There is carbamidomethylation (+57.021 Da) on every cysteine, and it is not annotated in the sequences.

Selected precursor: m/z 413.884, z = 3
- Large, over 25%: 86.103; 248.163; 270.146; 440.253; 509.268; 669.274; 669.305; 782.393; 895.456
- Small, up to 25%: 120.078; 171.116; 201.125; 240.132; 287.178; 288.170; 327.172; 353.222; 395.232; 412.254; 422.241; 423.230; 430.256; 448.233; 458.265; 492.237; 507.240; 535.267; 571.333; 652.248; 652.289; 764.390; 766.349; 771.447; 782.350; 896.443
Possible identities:
- GLSSLLCNFTK 90%
Modifications: only the fixed ones
Chemical formula: C54H90N14O17S
Calculated mass: 1238.6329 Da
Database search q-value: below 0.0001
Source protein: DNA-dependent protein kinase catalytic subunit (PRKDC, P78527)
Position in protein: 226-236
Stretches of unproven order: G1-L2, T10-K11
Fragment assignments: 248.163 y2, 395.232 y3, 509.268 y4, 669.305 y5, 782.393 y6, 895.456 y7, 448.233 y7++, 535.267 y9++, 171.116 b2, 458.265 b5, 492.237 y4-NH3, 652.289 y5-NH3, 764.390 y6-H2O, 240.132 b3-H2O, 327.172 b4-H2O, 440.253 b5-H2O, 201.125 internal-LS

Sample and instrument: Species of origin: Homo sapiens. Proteolytic enzyme: trypsin. Which instrument? TripleTOF 5600.